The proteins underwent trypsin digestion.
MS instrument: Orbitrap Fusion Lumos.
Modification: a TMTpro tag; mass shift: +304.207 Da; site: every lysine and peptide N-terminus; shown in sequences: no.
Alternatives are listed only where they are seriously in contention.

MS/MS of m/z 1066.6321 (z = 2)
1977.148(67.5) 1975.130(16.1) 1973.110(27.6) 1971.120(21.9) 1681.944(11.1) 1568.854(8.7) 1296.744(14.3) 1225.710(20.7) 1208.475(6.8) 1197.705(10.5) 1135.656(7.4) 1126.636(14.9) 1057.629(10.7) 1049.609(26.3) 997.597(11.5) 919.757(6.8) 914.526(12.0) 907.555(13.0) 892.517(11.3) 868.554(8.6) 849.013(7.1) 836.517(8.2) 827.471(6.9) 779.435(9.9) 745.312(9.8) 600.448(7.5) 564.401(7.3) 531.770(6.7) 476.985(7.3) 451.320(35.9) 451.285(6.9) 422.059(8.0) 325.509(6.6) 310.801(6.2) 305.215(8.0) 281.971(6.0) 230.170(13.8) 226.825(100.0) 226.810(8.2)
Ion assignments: 451.32 y(1), 564.40 y(2), 836.52 y(5), 907.56 y(6), 1135.66 y(8), 849.01 y(10)++, 868.55 b(2), 997.60 b(3), 1126.64 b(4), 1225.71 b(5), 1296.74 b(6), 1568.85 b(9), 1681.94 b(10), 1197.71 a(5), 1057.63 parent-H2O++, 305.22 tag ion
Suggested sequence: MKEEVASGQIK (confident)
Precursor mass error: +0.2 ppm
Explained intensity: 33%
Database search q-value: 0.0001
Observed mass: 2131.250 Da
Residues the ladder does not order: S7-Q9